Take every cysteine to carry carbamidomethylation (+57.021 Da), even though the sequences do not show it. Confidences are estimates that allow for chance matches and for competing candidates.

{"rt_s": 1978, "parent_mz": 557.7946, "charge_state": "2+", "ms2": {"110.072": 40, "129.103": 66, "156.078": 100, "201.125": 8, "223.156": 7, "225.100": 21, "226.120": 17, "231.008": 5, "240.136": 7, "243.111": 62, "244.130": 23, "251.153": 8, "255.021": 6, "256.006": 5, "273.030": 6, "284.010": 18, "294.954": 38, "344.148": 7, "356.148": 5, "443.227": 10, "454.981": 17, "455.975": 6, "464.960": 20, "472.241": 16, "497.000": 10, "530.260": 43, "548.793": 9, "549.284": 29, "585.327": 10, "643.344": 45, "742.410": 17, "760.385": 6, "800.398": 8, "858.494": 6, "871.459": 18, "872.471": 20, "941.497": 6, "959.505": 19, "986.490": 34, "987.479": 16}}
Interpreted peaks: y1 (156.078); y2 (243.111); y4 (443.227); y5 (530.260); y6 (643.344); y7 (742.410); y8 (871.459); y9 (986.490); b2 (244.130); b4 (472.241); b5 (585.327); b8 (872.471); b9 (959.505); y2-18 (225.100); b2-18 (226.120); b3-17 (356.148); b9-18 (941.497); precursor-18^2 (548.793); precursor-17^2 (549.284); internal IS (201.125); internal DEV (344.148); imm. H (110.072)
Call: KDEVISSLSH (secure)
From protein: Centrosomal protein POC5 (POC5, Q8NA72) | Residues: 228-237 | Protein's organism: Homo sapiens | Precursor neutral mass: 1113.575 Da

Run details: Material from Homo sapiens was analysed. The peptide ions were fragmented by HCD.